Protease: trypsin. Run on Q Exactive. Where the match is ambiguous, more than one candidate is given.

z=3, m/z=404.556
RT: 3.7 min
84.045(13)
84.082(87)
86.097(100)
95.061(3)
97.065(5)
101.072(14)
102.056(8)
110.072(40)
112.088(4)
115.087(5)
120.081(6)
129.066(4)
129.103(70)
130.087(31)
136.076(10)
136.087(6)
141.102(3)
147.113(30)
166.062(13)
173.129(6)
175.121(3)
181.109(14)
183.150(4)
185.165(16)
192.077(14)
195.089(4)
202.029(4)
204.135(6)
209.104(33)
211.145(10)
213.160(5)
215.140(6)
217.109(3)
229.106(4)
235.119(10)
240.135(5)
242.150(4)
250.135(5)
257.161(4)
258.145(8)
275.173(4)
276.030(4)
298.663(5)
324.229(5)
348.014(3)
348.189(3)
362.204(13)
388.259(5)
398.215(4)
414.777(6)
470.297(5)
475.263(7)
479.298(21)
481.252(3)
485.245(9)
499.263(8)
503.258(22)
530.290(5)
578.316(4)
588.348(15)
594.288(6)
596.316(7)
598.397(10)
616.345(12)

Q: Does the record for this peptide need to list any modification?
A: No, none to report.

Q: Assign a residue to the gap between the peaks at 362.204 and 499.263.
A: Gap 137.059: histidine (H), residue mass 137.059.

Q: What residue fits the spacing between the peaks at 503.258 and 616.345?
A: The spacing comes out at 113.087. That corresponds to leucine or isoleucine (L/I), residue mass 113.084.

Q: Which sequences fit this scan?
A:
1. RGTTSLPHGTGK | 0.99

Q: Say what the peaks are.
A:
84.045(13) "n/a"
84.082(87) "Imm-K-NH3"
86.097(100) "Imm-L/I"
95.061(3) "n/a"
97.065(5) "n/a"
101.072(14) "n/a"
102.056(8) "n/a"
110.072(40) "Imm-H"
112.088(4) "Imm-R-NH3"
115.087(5) "n/a"
120.081(6) "n/a"
129.066(4) "n/a"
129.103(70) "y1-H2O"
130.087(31) "y1-NH3"
136.076(10) "n/a"
136.087(6) "n/a"
141.102(3) "n/a"
147.113(30) "y1"
166.062(13) "n/a"
173.129(6) "n/a"
175.121(3) "n/a"
181.109(14) "n/a"
183.150(4) "n/a"
185.165(16) "n/a"
192.077(14) "n/a"
195.089(4) "n/a"
202.029(4) "n/a"
204.135(6) "y2"
209.104(33) "n/a"
211.145(10) "n/a"
213.160(5) "n/a"
215.140(6) "n/a"
217.109(3) "n/a"
229.106(4) "n/a"
235.119(10) "n/a"
240.135(5) "n/a"
242.150(4) "n/a"
250.135(5) "y5++"
257.161(4) "n/a"
258.145(8) "n/a"
275.173(4) "n/a"
276.030(4) "n/a"
298.663(5) "y6++"
324.229(5) "n/a"
348.014(3) "n/a"
348.189(3) "n/a"
362.204(13) "y4"
388.259(5) "n/a"
398.215(4) "b4-H2O"
414.777(6) "n/a"
470.297(5) "n/a"
475.263(7) "a5"
479.298(21) "n/a"
481.252(3) "y5-H2O"
485.245(9) "b5-H2O"
499.263(8) "y5"
503.258(22) "b5"
530.290(5) "n/a"
578.316(4) "n/a"
588.348(15) "a6"
594.288(6) "n/a"
596.316(7) "y6"
598.397(10) "n/a"
616.345(12) "b6"

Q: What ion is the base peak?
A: m/z 86.097 represents Imm-L/I, namely the immonium ion of leucine or isoleucine.